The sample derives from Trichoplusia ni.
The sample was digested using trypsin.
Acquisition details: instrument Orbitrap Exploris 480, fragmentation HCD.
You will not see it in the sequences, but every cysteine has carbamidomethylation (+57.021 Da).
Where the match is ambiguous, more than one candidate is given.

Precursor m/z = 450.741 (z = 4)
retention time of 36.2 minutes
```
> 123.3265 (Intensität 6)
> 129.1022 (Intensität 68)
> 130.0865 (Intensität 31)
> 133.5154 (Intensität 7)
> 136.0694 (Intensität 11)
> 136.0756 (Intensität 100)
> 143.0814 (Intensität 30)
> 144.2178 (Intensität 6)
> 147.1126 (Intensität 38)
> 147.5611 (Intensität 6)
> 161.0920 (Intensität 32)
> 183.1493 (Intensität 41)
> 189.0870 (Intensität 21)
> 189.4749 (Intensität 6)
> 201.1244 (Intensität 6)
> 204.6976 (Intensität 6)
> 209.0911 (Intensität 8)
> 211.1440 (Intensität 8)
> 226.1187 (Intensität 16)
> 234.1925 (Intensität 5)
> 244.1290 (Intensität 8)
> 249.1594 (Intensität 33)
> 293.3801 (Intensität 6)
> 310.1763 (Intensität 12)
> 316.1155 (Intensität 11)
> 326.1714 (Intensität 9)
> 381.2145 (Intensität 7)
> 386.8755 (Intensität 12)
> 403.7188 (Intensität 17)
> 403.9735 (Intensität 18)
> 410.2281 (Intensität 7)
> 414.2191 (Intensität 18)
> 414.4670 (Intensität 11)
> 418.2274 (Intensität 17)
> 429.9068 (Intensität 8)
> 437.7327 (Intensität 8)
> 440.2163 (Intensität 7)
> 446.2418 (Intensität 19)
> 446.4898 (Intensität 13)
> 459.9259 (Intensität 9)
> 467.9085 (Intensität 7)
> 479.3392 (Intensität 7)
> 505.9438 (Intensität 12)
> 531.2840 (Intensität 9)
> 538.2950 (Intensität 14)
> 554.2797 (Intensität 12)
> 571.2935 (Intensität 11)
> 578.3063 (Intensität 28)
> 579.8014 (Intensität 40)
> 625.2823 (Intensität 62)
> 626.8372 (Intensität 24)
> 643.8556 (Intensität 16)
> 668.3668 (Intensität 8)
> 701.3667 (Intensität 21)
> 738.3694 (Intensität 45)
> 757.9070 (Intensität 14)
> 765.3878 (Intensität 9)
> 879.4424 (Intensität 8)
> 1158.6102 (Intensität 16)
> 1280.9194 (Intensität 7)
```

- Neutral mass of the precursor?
  A neutral mass of 1798.935 Da follows from (m/z − 1.00728) × 4.

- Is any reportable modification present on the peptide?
  None to report.

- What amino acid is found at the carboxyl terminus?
  Lysine, symbol K.

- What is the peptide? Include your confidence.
  STPIDKPNQQRISGMK
Assignment confidence: firm
Also possible: none

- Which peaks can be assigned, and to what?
  129.1022: y1-H2O, 579.8014: y10(2+), 147.1126: y1, 161.0920: a2, 130.0865: y1-NH3, 189.0870: b2, 701.3667: y12(2+), 446.2418: precursor-H2O(4+), 403.9735: y14(4+) iso1, 403.7188: y14(4+), 1158.6102: y10, 643.8556: y11(2+), 757.9070: y13(2+), 446.4898: precursor-NH3(4+), 386.8755: y10(3+), 571.2935: y10-NH3(2+), 326.1714: PID internal, 531.2840: y9(2+), 410.2281: y7(2+), 381.2145: b4-H2O, 467.9085: y12(3+)